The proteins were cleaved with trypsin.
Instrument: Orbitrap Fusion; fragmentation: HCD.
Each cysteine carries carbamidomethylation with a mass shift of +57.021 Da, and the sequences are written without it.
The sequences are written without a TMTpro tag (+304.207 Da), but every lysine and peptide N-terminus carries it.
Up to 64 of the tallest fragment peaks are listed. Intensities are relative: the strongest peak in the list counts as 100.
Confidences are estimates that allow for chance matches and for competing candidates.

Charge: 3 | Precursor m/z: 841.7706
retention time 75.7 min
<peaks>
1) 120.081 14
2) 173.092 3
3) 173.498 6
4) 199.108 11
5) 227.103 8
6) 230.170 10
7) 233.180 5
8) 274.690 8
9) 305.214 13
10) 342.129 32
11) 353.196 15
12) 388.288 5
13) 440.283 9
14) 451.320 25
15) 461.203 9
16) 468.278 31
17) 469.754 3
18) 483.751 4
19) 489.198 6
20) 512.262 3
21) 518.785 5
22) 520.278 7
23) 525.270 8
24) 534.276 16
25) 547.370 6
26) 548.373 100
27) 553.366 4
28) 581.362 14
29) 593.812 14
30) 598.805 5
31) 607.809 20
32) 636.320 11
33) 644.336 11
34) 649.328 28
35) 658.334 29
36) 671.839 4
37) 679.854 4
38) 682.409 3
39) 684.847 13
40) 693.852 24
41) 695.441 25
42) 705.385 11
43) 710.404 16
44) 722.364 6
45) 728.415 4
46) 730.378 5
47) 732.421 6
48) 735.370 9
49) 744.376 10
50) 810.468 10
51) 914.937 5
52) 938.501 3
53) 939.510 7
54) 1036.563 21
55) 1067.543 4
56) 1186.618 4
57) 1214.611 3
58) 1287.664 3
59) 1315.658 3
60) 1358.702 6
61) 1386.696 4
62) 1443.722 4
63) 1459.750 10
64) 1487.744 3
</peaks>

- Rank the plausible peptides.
  REDGGFTFTATPEDFPK 99%

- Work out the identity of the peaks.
  imm. F (120.08), int(TA) (173.09), int(TP) (199.11), int(PE) (227.10), y2++ (274.69), cleaved tag (305.21), int(PED) (342.13), b3++ (353.20), y1+ (451.32), b6++ (483.75), int(PEDF) (489.20), y6++ (518.79), b7-H2O++ (525.27), b7++ (534.28), y2+ (548.37), b8-H2O++ (598.81), b8++ (607.81), b9-H2O++ (649.33), b9++ (658.33), b10-H2O++ (684.85), b10++ (693.85), y3+ (695.44), b3+ (705.39), b11-H2O++ (735.37), b11++ (744.38), y4+ (810.47), b14++ (914.94), y5+ (939.51), y6+ (1036.56), b7+ (1067.54), a8+ (1186.62), b8+ (1214.61), a9+ (1287.66), b9+ (1315.66), a10+ (1358.70), b10+ (1386.70), a11+ (1459.75), b11+ (1487.74)

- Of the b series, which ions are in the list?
  b3, b6, b7, b8, b9, b10, b11 and b14.

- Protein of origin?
  Transducin beta-like protein 2 (Tbl2, A6J0E6), residues 165 to 181.

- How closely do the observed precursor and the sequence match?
  The error is -1.5 ppm relative to the theoretical m/z of 841.7719.

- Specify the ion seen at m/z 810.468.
  m/z 810.468 corresponds to y4+, i.e. the last 4 residues (DFPK), charge 1+.